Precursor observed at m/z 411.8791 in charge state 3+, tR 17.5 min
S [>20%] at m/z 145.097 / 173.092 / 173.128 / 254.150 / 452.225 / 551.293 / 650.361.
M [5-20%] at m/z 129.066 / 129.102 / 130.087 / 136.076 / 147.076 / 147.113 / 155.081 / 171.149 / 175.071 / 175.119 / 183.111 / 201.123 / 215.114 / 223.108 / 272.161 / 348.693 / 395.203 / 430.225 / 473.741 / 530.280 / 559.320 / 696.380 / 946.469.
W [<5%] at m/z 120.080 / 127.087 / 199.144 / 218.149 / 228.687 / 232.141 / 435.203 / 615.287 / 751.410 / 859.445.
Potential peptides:
* SSISYHNINAK (confidence 0.99)
Mods: none; Calculated monoisotopic mass: 1232.6149 Da; Mass error: +0.4 ppm; Intensity explained: 29%; Bond coverage: 7 of 10; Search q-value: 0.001; Order taken from the database: N7-N9
Assigned peaks: 147.113: y1; 218.149: y2; 559.320: y5; 696.380: y6; 348.693: y6²⁺; 859.445: y7; 430.225: y7²⁺; 946.469: y8; 473.741: y8²⁺; 530.280: y9²⁺; 175.071: b2; 129.102: y1-H2O; 130.087: y1-NH3; 201.123: y2-NH3; 147.076: a2; 136.076: immonium Y

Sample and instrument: The digestion used trypsin. Instrument = Q Exactive HF; fragmentation = HCD.